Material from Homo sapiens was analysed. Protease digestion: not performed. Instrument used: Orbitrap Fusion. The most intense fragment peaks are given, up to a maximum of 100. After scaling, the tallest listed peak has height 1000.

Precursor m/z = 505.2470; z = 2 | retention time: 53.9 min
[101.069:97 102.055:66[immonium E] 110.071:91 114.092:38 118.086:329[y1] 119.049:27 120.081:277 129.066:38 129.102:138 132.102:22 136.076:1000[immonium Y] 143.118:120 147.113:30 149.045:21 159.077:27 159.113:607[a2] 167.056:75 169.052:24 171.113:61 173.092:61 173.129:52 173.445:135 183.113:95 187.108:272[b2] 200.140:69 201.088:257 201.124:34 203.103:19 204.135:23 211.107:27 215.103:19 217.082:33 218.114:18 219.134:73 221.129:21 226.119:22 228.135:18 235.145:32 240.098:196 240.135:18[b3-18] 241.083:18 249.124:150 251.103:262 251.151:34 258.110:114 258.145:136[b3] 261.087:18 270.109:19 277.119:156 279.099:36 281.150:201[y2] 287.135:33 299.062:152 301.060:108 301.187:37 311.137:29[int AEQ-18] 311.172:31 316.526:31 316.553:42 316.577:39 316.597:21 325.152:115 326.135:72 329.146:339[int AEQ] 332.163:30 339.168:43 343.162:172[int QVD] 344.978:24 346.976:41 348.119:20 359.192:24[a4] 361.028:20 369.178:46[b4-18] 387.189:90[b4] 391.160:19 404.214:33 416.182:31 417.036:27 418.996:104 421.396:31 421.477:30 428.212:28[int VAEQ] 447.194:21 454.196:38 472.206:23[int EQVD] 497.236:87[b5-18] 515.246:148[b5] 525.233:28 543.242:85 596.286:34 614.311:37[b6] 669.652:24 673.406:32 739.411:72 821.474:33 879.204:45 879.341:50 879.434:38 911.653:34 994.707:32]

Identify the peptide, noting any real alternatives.
SVAEQVDYV 0.99